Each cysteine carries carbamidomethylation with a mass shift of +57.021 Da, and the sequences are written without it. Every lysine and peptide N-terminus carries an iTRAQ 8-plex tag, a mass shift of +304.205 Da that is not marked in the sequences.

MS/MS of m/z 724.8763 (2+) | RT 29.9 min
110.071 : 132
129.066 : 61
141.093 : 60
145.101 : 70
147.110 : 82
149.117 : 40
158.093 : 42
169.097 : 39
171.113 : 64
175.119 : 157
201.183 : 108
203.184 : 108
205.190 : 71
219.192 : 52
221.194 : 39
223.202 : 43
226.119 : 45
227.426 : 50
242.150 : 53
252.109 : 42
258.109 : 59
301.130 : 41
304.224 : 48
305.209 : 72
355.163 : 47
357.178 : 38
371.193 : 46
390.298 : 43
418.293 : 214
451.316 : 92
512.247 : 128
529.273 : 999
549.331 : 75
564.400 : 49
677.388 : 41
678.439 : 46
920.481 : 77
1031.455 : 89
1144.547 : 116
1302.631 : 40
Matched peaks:
| m/z | ion |
|---|---|
| 175.119 | y1 +R |
| 529.273 | y5 |
| 1031.455 | y9 |
| 418.293 | b1 +L |
| 549.331 | b2 +M |
| 677.388 | b3 +Q |
| 920.481 | b5 +QD |
| 158.093 | y1-NH3 |
| 512.247 | y5-NH3 |
| 390.298 | a1 |
| 129.066 | int AG |
| 169.097 | int PA |
| 226.119 | int PAG |
| 258.109 | int AGE |
| 355.163 | int PAGE |
| 305.209 | tag ion |
First choice: LMQQDPAGER (prob. 0.99)
Calculated mass: 1447.7396 Da | Mass error: -1.1 ppm | Explained intensity: 59% | Cleavages seen: 5 of 9 | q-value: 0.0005 | Precursor neutral mass: 1447.738 Da | Order not fixed by the main ion series: Q4-D5, P6-E9

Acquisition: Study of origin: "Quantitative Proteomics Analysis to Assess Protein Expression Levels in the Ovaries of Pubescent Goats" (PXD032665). Sample from Capra hircus. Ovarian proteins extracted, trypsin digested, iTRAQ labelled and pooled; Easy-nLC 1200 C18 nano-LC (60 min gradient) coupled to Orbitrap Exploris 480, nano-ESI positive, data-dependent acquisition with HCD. Sample conditions: strain: Anhui white goat; material: ovary; itraq mix: prepubertal and pubertal ovaries. Cleaved with trypsin.